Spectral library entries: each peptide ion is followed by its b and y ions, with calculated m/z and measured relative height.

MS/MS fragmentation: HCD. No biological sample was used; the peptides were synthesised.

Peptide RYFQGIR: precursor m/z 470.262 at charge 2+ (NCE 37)
175.119	100	y1
288.203	4	y2
298.153	9	b4++
320.172	8	b2
326.664	4	b5++
345.224	12	y3
467.240	26	b3
473.283	15	y4
595.299	18	b4
620.352	56	y5
652.320	84	b5
765.404	18	b6
783.415	65	y6

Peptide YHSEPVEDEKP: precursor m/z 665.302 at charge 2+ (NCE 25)
116.071	25	y1
244.166	11	y2
301.130	100	b2
373.208	20	y3
388.162	11	b3
479.201	2	b8++
488.235	7	y4
517.204	31	b4
543.722	3	b9++
583.770	34	y10++
607.770	21	b10++
614.257	1	b5
617.278	7	y5
713.325	15	b6
813.399	27	y7
842.368	16	b7
942.441	8	y8
957.395	31	b8
1029.474	79	y9
1086.438	71	b9
1214.532	16	b10

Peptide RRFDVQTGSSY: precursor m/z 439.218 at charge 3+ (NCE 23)
182.081	37	y1
269.113	14	y2
288.156	2	b4++
401.720	4	b6++
452.243	3	b7++
480.754	19	b8++
524.270	44	b9++
567.786	100	b10++
575.305	2	b4

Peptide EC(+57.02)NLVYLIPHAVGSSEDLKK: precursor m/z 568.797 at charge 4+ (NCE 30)
147.113	7	y1
275.208	3	y2
290.081	7	b2
360.200	1	y6++
388.292	5	y3
403.716	2	y7++
404.123	8	b3
423.226	12	y12+++
460.921	5	y13+++
503.319	4	y4
517.208	16	b4
517.280	3	y10++
552.970	12	y15+++
585.809	21	y11++
585.993	2	y16+++
616.276	7	b5
620.313	1	b10++
632.361	3	y5
634.336	100	y12++
690.878	32	y13++
709.358	3	b19+++
719.393	2	y6
747.420	26	y14++
779.339	6	b6
806.425	3	y7
828.951	32	y15++
863.447	10	y8
878.486	8	y16++
892.423	3	b7
962.515	7	y9
1033.552	9	y10
1267.664	6	y12

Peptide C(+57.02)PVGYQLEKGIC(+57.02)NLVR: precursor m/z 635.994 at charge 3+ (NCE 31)
175.119	15	y1
258.091	9	b2
274.187	2	y2
357.159	37	b3
414.181	3	b4
480.276	13	y8++
544.798	2	y9++
577.244	3	b5
601.340	9	y10++
661.345	28	y5
665.369	12	y11++
705.302	8	b6
746.901	15	y12++
774.429	9	y6
775.411	100	y13++
818.387	3	b7
824.946	47	y14++
831.451	73	y7
873.472	27	y15++
947.429	3	b8
959.545	22	y8
1088.588	13	y9
1201.672	3	y10

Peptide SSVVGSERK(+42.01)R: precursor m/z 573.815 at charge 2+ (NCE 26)
175.071	18	b2
175.119	86	y1
274.140	100	b3
345.224	17	y2
373.208	39	b4
387.714	15	y6++
437.249	20	y7++
486.783	25	y8++
501.326	89	y3
517.262	59	b6
530.299	12	y9++
774.422	44	y6
802.405	17	b8
873.490	17	y7
972.511	49	b9

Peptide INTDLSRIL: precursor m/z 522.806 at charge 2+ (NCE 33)
132.102	4	y1
228.134	42	b2
245.186	3	y2
329.182	6	b3
400.717	2	b7++
401.287	7	y3
444.209	4	b4
457.259	27	b8++
488.319	44	y4
601.403	63	y5
716.430	45	y6
800.426	7	b7
817.478	100	y7
913.510	12	b8
931.521	53	y8

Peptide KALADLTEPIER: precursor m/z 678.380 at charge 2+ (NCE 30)
175.119	30	y1
200.139	29	b2
304.162	5	y2
313.223	30	b3
384.261	33	b4
499.287	32	b5
514.298	77	y4
578.814	1	y10++
612.372	21	b6
643.341	29	y5
713.419	8	b7
744.389	84	y6
842.462	19	b8
857.473	77	y7
972.500	90	y8
1043.537	100	y9
1052.599	3	b10
1156.621	81	y10
1181.641	5	b11
1227.658	65	y11

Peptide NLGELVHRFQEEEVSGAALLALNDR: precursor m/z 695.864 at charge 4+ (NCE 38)
175.119	52	y1
228.134	22	b2
285.156	4	b3
290.146	6	y2
404.189	18	y3
414.198	11	b4
517.273	50	y4
527.282	7	b5
588.310	100	y5
626.351	7	b6
662.344	8	b11++
701.394	58	y6
726.865	17	b12++
763.410	6	b7
791.386	67	b13++
814.478	10	y7
840.921	19	b14++
884.437	13	b15++
912.947	31	b16++
919.511	5	b8
948.466	23	b17++
983.984	16	b18++
1009.519	8	y18++
1066.579	3	b9
1194.638	4	b10

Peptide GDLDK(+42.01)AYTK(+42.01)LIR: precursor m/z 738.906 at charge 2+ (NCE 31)
173.056	3	b2
175.119	34	y1
286.140	17	b3
288.203	10	y2
401.167	6	b4
401.287	12	y3
418.255	5	y6++
538.827	6	y8++
571.272	8	b5
571.393	14	y4
642.309	6	b6
672.440	37	y5
835.504	84	y6
906.541	100	y7
1076.646	26	y8
1191.673	22	y9
1304.757	1	y10